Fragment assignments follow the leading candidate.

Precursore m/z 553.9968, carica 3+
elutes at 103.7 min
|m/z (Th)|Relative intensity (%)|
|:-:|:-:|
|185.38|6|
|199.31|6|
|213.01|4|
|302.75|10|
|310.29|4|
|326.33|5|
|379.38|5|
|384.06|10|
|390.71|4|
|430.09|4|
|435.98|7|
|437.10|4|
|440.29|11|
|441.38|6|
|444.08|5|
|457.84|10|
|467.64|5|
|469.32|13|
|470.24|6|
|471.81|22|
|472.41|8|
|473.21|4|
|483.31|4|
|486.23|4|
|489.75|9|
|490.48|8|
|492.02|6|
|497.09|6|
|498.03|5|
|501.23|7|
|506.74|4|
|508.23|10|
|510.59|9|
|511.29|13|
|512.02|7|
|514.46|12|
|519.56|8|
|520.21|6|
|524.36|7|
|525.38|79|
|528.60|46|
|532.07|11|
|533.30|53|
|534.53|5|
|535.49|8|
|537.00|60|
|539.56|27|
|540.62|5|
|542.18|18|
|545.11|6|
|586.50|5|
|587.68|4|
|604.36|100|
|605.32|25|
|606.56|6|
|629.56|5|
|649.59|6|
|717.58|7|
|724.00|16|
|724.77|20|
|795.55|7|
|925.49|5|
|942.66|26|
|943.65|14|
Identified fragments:
y6: 604.36
b9++: 528.60
b8: 942.66
y6 13C: 605.32
b8++: 471.81
y13++: 724.00
b8 13C: 943.65
y6++: 302.75
y9++: 489.75
b9-H2O++: 519.56
y7: 717.58
b7: 795.55
b3: 326.33
b2: 213.01
Sequence: LVLLELNFLPTTGTK with an M+1 precursor
Confidence: 0.80
Measured neutral mass: 1658.969 Da (M+1 peak)

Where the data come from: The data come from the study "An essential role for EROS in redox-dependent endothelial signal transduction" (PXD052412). Biological source: Homo sapiens. Sample conditions: strain: HUVEC; material: cells. Protease used: trypsin. The peptide ions were fragmented by CID; the mass spectrometer was LTQ Orbitrap Elite. Low-resolution MS/MS; allow 0.5 m/z on fragment masses.